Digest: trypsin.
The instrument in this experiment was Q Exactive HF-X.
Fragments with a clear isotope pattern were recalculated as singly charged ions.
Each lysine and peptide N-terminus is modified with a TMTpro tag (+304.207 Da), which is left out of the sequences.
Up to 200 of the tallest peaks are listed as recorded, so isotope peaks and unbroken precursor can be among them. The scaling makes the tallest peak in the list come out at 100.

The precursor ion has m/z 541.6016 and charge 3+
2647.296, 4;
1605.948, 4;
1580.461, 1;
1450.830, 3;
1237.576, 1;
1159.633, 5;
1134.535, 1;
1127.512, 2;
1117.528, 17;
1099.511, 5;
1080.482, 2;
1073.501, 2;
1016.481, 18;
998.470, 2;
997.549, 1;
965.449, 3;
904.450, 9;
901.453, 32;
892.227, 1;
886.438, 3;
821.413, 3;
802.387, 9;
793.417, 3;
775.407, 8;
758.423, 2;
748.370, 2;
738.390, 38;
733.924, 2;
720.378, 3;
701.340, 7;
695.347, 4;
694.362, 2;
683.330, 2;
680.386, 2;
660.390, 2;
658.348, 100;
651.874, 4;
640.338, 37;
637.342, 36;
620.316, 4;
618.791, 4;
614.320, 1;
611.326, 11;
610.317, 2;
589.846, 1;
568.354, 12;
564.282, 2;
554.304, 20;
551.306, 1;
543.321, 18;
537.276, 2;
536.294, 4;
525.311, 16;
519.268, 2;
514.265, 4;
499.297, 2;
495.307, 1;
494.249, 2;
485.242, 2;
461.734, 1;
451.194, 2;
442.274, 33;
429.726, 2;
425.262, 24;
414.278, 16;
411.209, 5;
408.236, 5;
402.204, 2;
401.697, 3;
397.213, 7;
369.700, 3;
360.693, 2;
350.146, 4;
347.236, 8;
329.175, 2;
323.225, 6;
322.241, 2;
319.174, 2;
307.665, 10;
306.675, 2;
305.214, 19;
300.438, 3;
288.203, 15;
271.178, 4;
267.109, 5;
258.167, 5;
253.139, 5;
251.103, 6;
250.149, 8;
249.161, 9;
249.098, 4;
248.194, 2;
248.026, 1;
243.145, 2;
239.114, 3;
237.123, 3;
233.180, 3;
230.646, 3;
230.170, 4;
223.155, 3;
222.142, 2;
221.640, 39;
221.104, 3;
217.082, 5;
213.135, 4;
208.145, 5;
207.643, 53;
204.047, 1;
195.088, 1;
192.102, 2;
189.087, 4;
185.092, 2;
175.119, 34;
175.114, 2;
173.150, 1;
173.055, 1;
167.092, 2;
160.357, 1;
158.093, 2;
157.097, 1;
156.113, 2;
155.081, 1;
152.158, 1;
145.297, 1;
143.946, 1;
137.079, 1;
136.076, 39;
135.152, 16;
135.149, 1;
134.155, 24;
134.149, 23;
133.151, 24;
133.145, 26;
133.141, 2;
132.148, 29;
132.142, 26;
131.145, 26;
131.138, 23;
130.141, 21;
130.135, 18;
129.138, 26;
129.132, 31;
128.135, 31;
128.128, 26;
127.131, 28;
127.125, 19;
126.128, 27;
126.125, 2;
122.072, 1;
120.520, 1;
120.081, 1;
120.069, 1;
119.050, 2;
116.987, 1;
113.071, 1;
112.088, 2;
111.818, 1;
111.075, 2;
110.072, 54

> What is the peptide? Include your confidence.
* HTN[Deamidated]YTM[Oxidation]EHIR (near certain)

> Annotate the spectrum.
110.07 [imm. H]; 111.08 [imm. H iso1]; 112.09 [imm. R-NH3]; 126.13 [reporter ion]; 126.13 [reporter ion]; 127.13 [reporter ion]; 127.13 [reporter ion]; 128.13 [reporter ion]; 128.14 [reporter ion]; 129.13 [reporter ion]; 129.14 [reporter ion]; 130.14 [reporter ion]; 130.14 [reporter ion]; 131.14 [reporter ion]; 131.15 [reporter ion]; 132.14 [reporter ion]; 132.15 [reporter ion]; 133.14 [reporter ion]; 133.15 [reporter ion]; 133.15 [reporter ion]; 134.15 [reporter ion]; 134.16 [reporter ion]; 135.15 [reporter ion]; 135.15 [reporter ion]; 136.08 [imm. Y]; 137.08 [imm. Y iso1]; 158.09 [y1-NH3]; 175.12 [y1]; 189.09 [int(TN[Deamidated]-CO)]; 213.14 [y3(2+)]; 217.08 [int(TN[Deamidated])]; 221.64 [b1(2+)]; 222.14 [b1(2+) iso1]; 239.11 [int(EH-CO)]; 249.10 [int(EH-H2O)]; 267.11 [int(EH)]; 271.18 [y2-NH3]; 288.20 [y2]; 305.21 [intact tag]; 369.70 [y6-CH4SO(2+)]; 401.70 [y6(2+)]; 402.20 [b4-H2O(2+)]; 408.24 [y3-NH3]; 411.21 [b4(2+)]; 414.28 [a1]; 425.26 [y3]; 442.27 [b1]; 461.73 [b5(2+)]; 525.31 [b2-H2O]; 536.29 [y4-H2O]; 537.28 [y4-NH3]; 543.32 [b2]; 554.30 [y4]; 637.34 [y5-CH4SO]; 640.34 [b3-H2O]; 658.35 [b3]; 683.33 [y5-H2O]; 701.34 [y5]; 738.39 [y6-CH4SO]; 793.42 [a4]; 802.39 [y6]; 821.41 [b4]; 901.45 [y7-CH4SO]; 904.45 [b5-H2O]; 965.45 [y7]; 1016.48 [y8-CH4SO]; 1080.48 [y8]; 1117.53 [y9-CH4SO]; 1134.54 [b7-CH4SO]

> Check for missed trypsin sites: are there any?
The peptide contains none.

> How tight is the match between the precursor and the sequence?
A theoretical m/z of 541.6021 puts the error at -0.8 ppm.

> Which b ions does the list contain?
b1, b2, b3, b4 and b5.